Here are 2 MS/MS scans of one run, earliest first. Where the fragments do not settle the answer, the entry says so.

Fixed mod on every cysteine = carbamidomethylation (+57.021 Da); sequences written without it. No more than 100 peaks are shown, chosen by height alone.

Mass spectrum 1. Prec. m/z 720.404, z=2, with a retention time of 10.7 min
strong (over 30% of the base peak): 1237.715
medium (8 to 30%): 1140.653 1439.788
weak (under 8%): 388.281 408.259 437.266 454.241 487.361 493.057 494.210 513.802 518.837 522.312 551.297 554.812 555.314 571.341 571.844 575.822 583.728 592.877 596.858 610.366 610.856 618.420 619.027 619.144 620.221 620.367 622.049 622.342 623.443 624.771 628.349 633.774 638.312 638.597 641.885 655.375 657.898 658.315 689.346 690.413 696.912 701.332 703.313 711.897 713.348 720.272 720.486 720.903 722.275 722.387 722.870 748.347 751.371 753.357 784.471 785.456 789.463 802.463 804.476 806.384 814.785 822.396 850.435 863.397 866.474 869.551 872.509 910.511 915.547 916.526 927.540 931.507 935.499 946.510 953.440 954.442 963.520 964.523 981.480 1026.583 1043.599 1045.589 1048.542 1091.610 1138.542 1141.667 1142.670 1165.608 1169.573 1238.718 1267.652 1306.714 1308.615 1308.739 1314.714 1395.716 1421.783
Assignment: MAPPQIS(fo)AEVLKK
Certainty: 0.30
Lower-ranked matches: MAPPQISAEVLK(fo)K, 0.05
Fragment ions for the leading candidate:
m/z 487.361: y4
m/z 513.802: y9-NH3(2+)
m/z 522.312: y9(2+)
m/z 610.366: y11-H2O(2+)
m/z 610.856: y11-NH3(2+)
m/z 711.897: parent-NH3(2+)
m/z 753.357: b7
m/z 784.471: y7-H2O
m/z 785.456: y7-NH3
m/z 802.463: y7
m/z 806.384: b8-H2O
m/z 915.547: y8
m/z 953.440: b9
m/z 954.442: b9 iso1
m/z 1026.583: y9-NH3
m/z 1043.599: y9
m/z 1140.653: y10
m/z 1165.608: b11
m/z 1237.715: y11
m/z 1238.718: y11 iso1
m/z 1308.739: y12
m/z 1439.788: parent

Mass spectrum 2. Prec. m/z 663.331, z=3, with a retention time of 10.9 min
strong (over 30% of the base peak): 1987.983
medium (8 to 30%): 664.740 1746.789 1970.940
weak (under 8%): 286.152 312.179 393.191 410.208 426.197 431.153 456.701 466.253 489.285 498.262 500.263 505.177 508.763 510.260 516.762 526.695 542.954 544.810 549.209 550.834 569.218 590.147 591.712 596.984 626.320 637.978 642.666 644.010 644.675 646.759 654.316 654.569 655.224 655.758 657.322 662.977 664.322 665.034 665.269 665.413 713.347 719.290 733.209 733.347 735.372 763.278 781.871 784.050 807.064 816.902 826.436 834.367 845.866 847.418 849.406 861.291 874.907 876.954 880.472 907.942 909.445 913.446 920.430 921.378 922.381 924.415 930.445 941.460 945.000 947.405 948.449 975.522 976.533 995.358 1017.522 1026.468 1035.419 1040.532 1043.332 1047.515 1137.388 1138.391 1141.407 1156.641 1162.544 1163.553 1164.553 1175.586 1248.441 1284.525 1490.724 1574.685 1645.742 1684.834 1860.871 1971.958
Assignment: QLQQQLSDNQSDIDSLR
Certainty: 0.80
Fragment ions:
m/z 498.262: b4
m/z 626.320: b5
m/z 657.322: parent-H2O(3+)
m/z 826.436: b7
m/z 930.445: y16(2+)
m/z 941.460: b8

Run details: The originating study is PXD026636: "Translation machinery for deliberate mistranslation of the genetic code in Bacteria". Sample from Escherichia coli. The study examines whether an unusual prolyl-tRNA synthetase isoform (ProRSx) and its tRNA (tRNAProA), found mainly in plant-pathogenic Streptomyces, let cells read GCU alanine codons as proline. A GFP-mCherry reporter protein was purified from Escherichia coli and analysed by mass spectrometry to detect Ala→Pro substitutions. Proteins were proteolysed with trypsin. The experiment used timsTOF Pro as its mass spectrometer.